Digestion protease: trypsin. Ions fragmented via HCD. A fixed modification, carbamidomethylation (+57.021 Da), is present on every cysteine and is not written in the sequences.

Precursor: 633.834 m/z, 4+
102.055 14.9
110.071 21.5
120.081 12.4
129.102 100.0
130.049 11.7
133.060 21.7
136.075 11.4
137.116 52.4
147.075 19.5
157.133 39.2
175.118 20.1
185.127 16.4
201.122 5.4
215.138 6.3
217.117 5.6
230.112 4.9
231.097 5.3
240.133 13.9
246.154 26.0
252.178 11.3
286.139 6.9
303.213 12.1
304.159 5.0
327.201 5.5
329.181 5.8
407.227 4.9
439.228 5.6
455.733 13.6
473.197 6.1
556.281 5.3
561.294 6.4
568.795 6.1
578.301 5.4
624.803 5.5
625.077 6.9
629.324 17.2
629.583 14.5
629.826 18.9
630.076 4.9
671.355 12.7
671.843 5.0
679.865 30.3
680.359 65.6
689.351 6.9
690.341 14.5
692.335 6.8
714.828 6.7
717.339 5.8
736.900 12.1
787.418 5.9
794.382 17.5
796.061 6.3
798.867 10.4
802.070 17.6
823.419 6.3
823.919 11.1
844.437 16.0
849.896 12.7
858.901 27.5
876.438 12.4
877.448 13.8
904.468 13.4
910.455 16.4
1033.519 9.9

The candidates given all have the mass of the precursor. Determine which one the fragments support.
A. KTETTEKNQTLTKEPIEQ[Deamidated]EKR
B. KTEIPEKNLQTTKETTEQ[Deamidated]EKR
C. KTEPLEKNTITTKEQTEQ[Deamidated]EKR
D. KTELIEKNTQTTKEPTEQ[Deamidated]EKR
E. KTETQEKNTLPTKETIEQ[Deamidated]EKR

Answer: E

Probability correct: 99%
Fragment matches:
  175.118 y1
  303.213 y2
  561.294 y4
  690.341 y5
  904.468 y7
  1033.519 y8
  680.359 y11 2+
  736.900 y12 2+
  787.418 y13 2+
  844.437 y14 2+
  802.070 y20 3+
  717.339 b6
  671.355 y11-H2O 2+
  671.843 y11-NH3 2+
  286.139 b5-NH3 2+
  578.301 b10-H2O 2+
  629.324 parent-H2O 4+
  629.583 parent-NH3 4+
  327.201 int PTK
  329.181 int NTL
  102.055 E immonium